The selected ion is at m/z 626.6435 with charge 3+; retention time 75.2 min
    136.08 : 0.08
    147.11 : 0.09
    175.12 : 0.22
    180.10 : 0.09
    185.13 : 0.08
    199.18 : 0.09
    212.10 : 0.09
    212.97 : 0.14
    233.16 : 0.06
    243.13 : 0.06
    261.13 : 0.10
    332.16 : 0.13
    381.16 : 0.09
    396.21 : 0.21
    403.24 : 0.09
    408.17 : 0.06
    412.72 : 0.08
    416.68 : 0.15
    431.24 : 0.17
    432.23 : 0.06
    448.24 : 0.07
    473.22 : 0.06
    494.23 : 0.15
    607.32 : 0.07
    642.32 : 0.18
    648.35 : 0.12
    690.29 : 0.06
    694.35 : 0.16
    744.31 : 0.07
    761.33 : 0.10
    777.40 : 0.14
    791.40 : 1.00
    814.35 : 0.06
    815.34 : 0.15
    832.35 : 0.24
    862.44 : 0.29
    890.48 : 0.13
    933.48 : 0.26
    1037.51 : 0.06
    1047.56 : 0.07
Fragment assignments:
mz,ion
175.12,y1 +R
494.23,y4 +GFD
607.32,y5 +L
694.35,y6 +S
791.40,y7 +P
396.21,y7++
862.44,y8 +A
933.48,y9 +A
690.29,b7
761.33,b8 +A
832.35,b9 +A
814.35,b9-H2O
815.34,b9-NH3
185.13,int(AL)
Best hit: NSNTMAAAALAAPSLGFDR
Conf.: 99%
Mods: none; Cleavages seen: 10 of 18; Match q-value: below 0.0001; Organism: Bos taurus; Stretches of unproven order: N1-A7, G16-D18
Probable second peptide in the scan: LM[Oxidation]AVPNLSM[Oxidation]LETVDSVK (3+), giving y1 147.11, b2 261.13, b3 332.16, y4 448.24, b6 642.32, y6 648.35, y7 777.40, y8 890.48

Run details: The sample is from Bos taurus. Experimental condition: strain: German Holstein; material: kidney cortex and medulla; medium: total mixed ration, 15% crude protein. Proteins were cut into peptides with trypsin. The instrument in this experiment was Q Exactive HF.